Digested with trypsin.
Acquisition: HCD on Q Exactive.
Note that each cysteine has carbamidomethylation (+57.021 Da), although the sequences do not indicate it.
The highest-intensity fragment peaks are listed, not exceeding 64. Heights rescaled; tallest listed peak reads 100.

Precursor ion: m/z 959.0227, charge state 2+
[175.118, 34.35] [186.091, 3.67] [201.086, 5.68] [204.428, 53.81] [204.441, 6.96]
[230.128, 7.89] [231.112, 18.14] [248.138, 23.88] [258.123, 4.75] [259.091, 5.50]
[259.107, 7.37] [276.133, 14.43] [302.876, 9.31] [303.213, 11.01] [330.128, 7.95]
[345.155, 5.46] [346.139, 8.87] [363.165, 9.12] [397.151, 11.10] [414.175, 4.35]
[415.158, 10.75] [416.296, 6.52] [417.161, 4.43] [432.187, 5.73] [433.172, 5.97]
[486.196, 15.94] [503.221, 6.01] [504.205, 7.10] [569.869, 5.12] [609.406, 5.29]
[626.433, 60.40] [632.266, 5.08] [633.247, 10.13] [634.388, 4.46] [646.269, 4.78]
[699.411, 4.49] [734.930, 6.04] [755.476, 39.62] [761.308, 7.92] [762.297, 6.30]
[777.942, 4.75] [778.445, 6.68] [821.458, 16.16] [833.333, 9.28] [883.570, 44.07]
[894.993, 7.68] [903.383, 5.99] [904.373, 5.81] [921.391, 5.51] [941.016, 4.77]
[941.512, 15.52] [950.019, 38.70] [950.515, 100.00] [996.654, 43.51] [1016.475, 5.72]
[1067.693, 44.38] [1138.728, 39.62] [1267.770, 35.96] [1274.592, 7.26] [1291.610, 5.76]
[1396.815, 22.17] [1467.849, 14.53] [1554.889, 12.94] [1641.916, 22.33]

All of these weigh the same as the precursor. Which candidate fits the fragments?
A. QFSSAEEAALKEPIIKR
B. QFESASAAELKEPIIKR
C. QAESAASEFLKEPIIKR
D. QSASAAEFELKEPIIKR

Option A: QFSSAEEAALKEPIIKR. Series b and y, matched ions: 23 for A, 15 for B, 10 for C and 10 for D.

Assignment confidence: secure, 99%
Labelled peaks:
- 175.118: y1 +R
- 303.213: y2 +K
- 416.296: y3 +I
- 626.433: y5 +PI
- 755.476: y6 +E
- 883.570: y7 +K
- 996.654: y8 +L
- 1067.693: y9 +A
- 1138.728: y10 +A
- 569.869: y10²⁺
- 1267.770: y11 +E
- 634.388: y11²⁺
- 1396.815: y12 +E
- 1467.849: y13 +A
- 1554.889: y14 +S
- 777.942: y14²⁺
- 1641.916: y15 +S
- 821.458: y15²⁺
- 894.993: y16²⁺ +F
- 276.133: b2 +QF
- 363.165: b3 +S
- 921.391: b9
- 1291.610: b12 +LKE
- 609.406: y5-NH3
- 258.123: b2-H2O
- 259.107: b2-NH3
- 345.155: b3-H2O
- 346.139: b3-NH3
- 432.187: b4-H2O
- 433.172: b4-NH3
- 503.221: b5-H2O
- 504.205: b5-NH3
- 632.266: b6-H2O
- 633.247: b6-NH3
- 761.308: b7-H2O
- 762.297: b7-NH3
- 833.333: b8-NH3
- 903.383: b9-H2O
- 904.373: b9-NH3
- 1274.592: b12-NH3
- 248.138: a2
- 950.019: parent-H2O²⁺
- 950.515: parent-NH3²⁺
- 201.086: int AE
- 259.091: int EE
- 330.128: int AEE
- 417.161: int SAEE
- 778.445: y14²⁺ iso1